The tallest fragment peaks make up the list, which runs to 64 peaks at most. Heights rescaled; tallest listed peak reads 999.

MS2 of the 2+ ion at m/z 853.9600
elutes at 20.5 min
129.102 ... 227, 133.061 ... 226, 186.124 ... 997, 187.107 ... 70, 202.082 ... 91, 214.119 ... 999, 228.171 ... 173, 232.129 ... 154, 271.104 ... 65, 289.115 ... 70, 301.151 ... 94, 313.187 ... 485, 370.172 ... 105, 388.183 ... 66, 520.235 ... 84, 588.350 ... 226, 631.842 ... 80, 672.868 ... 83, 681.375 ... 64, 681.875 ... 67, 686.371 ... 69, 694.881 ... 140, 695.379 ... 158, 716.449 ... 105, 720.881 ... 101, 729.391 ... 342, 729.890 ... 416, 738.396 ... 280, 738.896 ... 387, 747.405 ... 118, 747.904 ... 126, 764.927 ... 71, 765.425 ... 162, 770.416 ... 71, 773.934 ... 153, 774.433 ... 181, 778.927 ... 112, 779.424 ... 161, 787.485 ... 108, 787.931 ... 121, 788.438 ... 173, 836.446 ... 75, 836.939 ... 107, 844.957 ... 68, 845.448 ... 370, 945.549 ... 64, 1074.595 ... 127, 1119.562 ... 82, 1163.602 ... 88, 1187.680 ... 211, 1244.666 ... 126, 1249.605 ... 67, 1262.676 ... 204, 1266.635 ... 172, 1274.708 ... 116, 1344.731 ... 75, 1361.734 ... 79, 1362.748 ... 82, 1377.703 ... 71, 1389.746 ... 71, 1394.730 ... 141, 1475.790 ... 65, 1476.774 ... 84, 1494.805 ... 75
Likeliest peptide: NVVKFKAGTELSNSVN 0.99
Modified residues: none | Precursor mass error: +3.2 ppm | Explained intensity: 78% | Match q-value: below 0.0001 | Source protein: Histone family protein DNA-binding protein (Celly_3180, F0REI2) | Location: 75-90 | Taxon: Cellulophaga lytica | Observed mass: 1705.905 Da | Stretches of unproven order: N1-V2, G8-T9
Peak assignments: y1 133.061, a2 186.124, int. SV 187.107, int. SN 202.082, b2 214.119, int. VK 228.171, y2 232.129, int. SNS-H2O 271.104, int. SNS 289.115, y3-H2O 301.151, b3 313.187, int. SNSV 388.183, y5 520.235, b5 588.350, b13-NH3++ 686.371, b13++ 694.881, b13++ iso1 695.379, b6 716.449, b14-H2O++ 729.391, b14-NH3++ 729.890, b14++ 738.396, y14-NH3++ 738.896, y14++ 747.405, y14++ iso1 747.904, b15-H2O++ 778.927, b15-NH3++ 779.424, b7 787.485, b15++ 787.931, b15++ iso1 788.438, precursor-H2O++ 844.957, precursor-NH3++ 845.448, b9 945.549, b10 1074.595, y11 1119.562, b11 1187.680, y12-NH3 1249.605, y12 1266.635, b12 1274.708, y13-NH3 1377.703, y13 1394.730, b14 1475.790, y14-NH3 1476.774

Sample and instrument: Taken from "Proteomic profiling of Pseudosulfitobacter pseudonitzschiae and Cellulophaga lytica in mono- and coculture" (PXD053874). Organisms in this study: Cellulophaga lytica and Pseudosulfitobacter pseudonitzschiae. Cells harvested from RMAR agar plates, lysed in SDS/DTT buffer by sonication, digested using protein aggregation capture on microparticles; nano-LC (nLC1000) Orbitrap Exploris 480 data-dependent MS/MS, label-free quantification with MaxQuant. The sample: material: cells from agar colonies; medium: RMAR agar (1.2% agar). Cleavage enzyme: trypsin. Fragmentation by HCD; spectra measured on Orbitrap Exploris 480.